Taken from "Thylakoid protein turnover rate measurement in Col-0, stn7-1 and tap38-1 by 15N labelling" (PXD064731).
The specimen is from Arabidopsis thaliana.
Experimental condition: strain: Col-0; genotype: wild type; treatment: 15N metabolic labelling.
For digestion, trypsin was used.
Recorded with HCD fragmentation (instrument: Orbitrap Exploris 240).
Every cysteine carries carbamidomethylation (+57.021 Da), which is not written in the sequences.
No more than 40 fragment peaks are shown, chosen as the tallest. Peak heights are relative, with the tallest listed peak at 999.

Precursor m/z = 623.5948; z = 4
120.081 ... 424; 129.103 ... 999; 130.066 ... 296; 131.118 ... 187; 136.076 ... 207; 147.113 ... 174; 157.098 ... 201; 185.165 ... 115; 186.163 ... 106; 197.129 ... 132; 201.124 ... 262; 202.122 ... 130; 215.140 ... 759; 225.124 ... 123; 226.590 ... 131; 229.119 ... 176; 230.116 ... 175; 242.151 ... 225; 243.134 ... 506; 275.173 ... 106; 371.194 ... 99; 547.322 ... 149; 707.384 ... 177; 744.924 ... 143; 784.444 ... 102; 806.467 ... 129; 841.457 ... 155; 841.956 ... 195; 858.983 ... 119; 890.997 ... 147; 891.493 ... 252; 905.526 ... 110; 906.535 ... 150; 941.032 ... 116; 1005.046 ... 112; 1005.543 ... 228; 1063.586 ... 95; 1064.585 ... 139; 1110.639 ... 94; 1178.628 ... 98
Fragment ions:
- 147.11: y1+ +K
- 275.17: y3+ +GA
- 1063.59: y10+
- 243.13: b2+ +LE
- 129.10: y1-H2O+
- 201.12: y2-NH3+
- 225.12: b2-H2O+
- 215.14: a2+
- 242.15: int ALG
- 371.19: int ELQ
- 120.08: immonium F
- 136.08: immonium Y
Rank 1: LELQEVVDFLKNPDKYTALGAK
Match probability: 0.60
Lower-ranked matches: something else - 0.40
Measured neutral mass: 2490.350 Da